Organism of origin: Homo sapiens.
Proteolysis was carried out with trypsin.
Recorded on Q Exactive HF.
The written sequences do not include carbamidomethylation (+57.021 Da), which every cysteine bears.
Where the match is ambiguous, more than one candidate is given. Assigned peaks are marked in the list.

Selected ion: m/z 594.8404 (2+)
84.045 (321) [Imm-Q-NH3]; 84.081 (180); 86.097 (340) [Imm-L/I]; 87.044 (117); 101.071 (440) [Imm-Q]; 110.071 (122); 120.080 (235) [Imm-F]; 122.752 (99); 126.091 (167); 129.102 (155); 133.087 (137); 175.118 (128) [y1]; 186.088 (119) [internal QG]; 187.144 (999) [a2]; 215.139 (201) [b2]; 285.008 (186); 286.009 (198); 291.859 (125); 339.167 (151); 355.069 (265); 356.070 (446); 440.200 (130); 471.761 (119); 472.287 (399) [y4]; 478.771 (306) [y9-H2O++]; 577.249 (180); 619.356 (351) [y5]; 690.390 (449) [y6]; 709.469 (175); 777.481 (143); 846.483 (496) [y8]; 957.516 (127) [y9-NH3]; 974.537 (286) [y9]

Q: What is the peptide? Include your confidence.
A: TLQGVAFPISR
Posterior probability: 99%

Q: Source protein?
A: Twinfilin-1 (TWF1, Q12792), residues 174 to 184.

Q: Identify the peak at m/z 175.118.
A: The ion at m/z 175.118 is y1, corresponding to the last residue (R), charge 1+.